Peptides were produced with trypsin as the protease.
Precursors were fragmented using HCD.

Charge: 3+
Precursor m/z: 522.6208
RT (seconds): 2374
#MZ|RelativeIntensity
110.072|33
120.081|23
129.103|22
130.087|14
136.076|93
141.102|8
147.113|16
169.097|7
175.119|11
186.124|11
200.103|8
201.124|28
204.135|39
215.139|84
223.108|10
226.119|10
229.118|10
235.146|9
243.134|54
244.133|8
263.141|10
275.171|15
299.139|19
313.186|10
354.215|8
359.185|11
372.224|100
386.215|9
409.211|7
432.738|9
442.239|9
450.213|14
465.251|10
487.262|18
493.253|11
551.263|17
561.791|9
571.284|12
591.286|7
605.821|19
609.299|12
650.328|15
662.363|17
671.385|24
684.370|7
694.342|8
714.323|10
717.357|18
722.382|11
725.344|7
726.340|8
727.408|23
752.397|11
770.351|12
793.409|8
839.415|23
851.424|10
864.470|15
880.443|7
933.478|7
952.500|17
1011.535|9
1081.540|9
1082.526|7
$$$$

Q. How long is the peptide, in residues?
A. 15 residues in total.

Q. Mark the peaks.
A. 147.113 (y1) | 204.135 (y2) | 275.171 (y3) | 372.224 (y4) | 727.408 (y8) | 864.470 (y9) | 432.738 (y9++) | 1011.535 (y10) | 605.821 (y12++) | 662.363 (y13++) | 243.134 (b2) | 1081.540 (b10) | 129.103 (y1-H2O) | 130.087 (y1-NH3) | 186.124 (y2-H2O) | 354.215 (y4-H2O) | 561.791 (y11-NH3++) | 684.370 (b6-H2O) | 215.139 (a2) | 141.102 (int(PA-CO)) | 169.097 (int(PA)) | 200.103 (int(AQ)) | 226.119 (int(PAG)) | 313.186 (int(LAQ)) | 110.072 (immonium H) | 120.081 (immonium F)

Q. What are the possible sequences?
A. LELAQFHGQGIPAGK
Assignment confidence: 99%

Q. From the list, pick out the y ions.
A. y1, y2, y3, y4, y8, y9, y10, y12 and y13.

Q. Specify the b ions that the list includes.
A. b2 and b10.

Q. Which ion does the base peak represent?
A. For m/z 372.224, the assignment is y4: the last 4 residues (PAGK), charge 1+.

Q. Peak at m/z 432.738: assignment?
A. The peak at m/z 432.738 is y9++: the last 9 residues (HGQGIPAGK), charge 2+.